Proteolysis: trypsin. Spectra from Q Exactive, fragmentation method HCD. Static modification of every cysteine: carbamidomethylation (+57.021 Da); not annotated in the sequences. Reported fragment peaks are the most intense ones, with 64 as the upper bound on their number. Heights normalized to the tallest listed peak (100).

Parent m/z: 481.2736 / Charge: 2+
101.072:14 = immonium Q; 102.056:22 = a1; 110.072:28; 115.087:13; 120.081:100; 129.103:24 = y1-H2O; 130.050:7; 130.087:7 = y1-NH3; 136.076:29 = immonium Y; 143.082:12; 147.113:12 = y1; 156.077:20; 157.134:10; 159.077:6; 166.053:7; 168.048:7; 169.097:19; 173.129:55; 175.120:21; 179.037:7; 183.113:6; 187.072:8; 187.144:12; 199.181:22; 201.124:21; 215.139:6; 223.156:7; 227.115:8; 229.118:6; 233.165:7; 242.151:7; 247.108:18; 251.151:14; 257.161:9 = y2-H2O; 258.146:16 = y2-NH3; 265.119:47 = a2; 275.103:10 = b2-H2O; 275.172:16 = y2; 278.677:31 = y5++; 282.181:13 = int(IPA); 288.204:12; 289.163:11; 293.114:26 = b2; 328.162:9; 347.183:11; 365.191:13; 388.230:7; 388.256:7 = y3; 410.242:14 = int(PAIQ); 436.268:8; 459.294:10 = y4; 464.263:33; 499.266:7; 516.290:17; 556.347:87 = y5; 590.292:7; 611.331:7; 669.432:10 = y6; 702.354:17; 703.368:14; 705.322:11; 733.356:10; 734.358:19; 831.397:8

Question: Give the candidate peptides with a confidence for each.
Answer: EYIPAIQK
Reliability: near certain, 99%